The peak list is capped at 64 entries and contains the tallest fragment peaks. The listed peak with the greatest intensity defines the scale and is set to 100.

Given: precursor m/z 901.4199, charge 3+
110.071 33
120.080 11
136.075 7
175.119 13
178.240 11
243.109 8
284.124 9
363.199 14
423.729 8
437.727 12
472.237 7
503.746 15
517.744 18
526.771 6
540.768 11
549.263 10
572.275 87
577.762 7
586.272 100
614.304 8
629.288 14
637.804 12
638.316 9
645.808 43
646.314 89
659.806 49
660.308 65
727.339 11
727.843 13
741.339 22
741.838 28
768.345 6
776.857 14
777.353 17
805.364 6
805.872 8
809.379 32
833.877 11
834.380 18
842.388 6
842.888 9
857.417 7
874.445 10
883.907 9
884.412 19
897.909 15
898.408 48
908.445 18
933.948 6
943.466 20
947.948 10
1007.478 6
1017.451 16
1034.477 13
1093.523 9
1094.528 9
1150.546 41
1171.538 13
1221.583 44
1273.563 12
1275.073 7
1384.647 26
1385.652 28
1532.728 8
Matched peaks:
imm(H) 110.071
imm(F) 120.080
imm(Y) 136.075
y1 175.119
int GGQ 243.109
int PGE 284.124
y3 363.199
b5²⁺ 437.727
b6²⁺ 517.744
y5 549.263
b7-NH3²⁺ 577.762
b7²⁺ 586.272
y6-NH3 629.288
y6 646.314
b8²⁺ 659.806
b8²⁺ iso1 660.308
b9²⁺ 741.339
b9²⁺ iso1 741.838
b10-NH3²⁺ 768.345
b10²⁺ 776.857
b10²⁺ iso1 777.353
b11²⁺ 805.364
b11²⁺ iso1 805.872
y7 809.379
b12²⁺ 833.877
b12²⁺ iso1 834.380
b5-NH3 857.417
b5 874.445
b13²⁺ 897.909
y8 908.445
b6-NH3 1017.451
b6 1034.477
y10 1093.523
y10 iso1 1094.528
y11 1150.546
b7 1171.538
y12 1221.583
y13 1384.647
y13 iso1 1385.652
Peptide: (tmt)-TREEEC(cam)HFYAGGQVYPGETSR
Probability correct: 99%
Mods: a TMT 6/10/11-plex tag on the N-terminus and carbamidomethylation on C6 | Formula: C113[13C]4H173N32[15N]O39S | Mass error: -0.6 ppm | Bond coverage: 14 of 20 | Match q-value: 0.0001 | Protein match: thioredoxin-dependent peroxiredoxin (PRDX4, A0ABI7W0Z5) | Position in protein: 81-101 | Species: Felis catus | Precursor neutral mass: 2701.238 Da | Residues whose order the peaks leave open: T1-E5, G17-E18, T19-S20

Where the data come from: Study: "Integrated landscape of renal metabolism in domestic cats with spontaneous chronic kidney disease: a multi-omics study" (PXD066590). The sample originates from Felis catus. The sample: material: kidney medulla. Peptides were produced with trypsin as the protease. Data were collected on Orbitrap Fusion Lumos.